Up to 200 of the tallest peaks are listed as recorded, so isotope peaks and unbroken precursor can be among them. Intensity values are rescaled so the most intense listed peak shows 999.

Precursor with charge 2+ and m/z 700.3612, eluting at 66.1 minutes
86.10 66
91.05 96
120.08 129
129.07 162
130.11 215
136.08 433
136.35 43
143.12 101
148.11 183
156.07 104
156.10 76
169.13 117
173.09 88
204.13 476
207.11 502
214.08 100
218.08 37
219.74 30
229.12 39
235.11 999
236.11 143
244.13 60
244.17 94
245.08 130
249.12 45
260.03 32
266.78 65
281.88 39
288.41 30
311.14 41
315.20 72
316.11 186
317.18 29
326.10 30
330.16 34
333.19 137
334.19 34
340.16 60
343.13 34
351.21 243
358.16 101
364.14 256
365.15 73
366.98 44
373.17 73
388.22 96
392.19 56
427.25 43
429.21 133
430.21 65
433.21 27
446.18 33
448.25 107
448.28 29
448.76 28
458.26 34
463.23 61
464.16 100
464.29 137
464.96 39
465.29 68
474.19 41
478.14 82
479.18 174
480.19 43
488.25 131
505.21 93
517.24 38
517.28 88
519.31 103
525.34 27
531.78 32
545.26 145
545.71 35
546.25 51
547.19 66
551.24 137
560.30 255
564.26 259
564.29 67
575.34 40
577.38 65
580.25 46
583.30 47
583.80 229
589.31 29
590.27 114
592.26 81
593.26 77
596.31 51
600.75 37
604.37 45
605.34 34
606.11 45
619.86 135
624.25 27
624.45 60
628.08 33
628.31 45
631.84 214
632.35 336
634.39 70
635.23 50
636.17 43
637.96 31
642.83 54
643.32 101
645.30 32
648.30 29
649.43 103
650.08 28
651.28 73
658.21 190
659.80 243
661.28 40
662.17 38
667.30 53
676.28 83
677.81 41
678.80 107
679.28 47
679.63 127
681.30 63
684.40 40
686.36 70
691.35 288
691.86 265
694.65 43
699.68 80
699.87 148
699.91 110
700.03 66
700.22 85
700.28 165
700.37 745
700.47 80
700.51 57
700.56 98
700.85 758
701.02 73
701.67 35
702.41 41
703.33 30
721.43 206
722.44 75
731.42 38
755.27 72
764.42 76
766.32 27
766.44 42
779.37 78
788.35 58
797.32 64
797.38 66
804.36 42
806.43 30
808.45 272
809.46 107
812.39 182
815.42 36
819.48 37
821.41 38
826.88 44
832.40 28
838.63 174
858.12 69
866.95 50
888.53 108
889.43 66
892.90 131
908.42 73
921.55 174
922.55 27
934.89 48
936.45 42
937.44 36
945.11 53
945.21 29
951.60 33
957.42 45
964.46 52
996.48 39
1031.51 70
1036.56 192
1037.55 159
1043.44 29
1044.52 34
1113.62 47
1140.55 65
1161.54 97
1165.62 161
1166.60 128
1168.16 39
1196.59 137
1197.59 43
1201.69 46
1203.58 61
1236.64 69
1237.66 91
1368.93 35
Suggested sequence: YAEDLSSGILFGK
P(correct): 0.99
Molecular formula: C64H98N14O21 | Share of listed intensity explained: 27% | Residues whose order the peaks leave open: G12-K13
Labelled peaks: 86.10 immonium L/I | 136.08 immonium Y | 204.13 y2 | 207.11 a2 | 235.11 b2 | 236.11 b2 iso1 | 351.21 y3 | 358.16 int. EDL | 464.29 y4 | 479.18 b4 | 480.19 b4 iso1 | 577.38 y5 | 583.30 y11++ | 592.26 b5 | 634.39 y6 | 661.28 b6-H2O | 691.35 precursor-H2O++ | 721.43 y7 | 766.32 b7 | 808.45 y8 | 809.46 y8 iso1 | 921.55 y9 | 936.45 b9 | 1031.51 b10-H2O | 1036.56 y10 | 1165.62 y11 | 1196.59 b11 | 1197.59 b11 iso1 | 1236.64 y12

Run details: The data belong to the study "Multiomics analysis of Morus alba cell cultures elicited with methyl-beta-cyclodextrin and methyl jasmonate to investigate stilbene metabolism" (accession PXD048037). The sample was sourced from Morus alba. Experimental condition: material: suspension culture cells; extract: total protein, phenol extraction, tryptic digest; time: 72 h. The proteins had been digested by trypsin. Setup: 6550 iFunnel Q-TOF LC/MS, CID.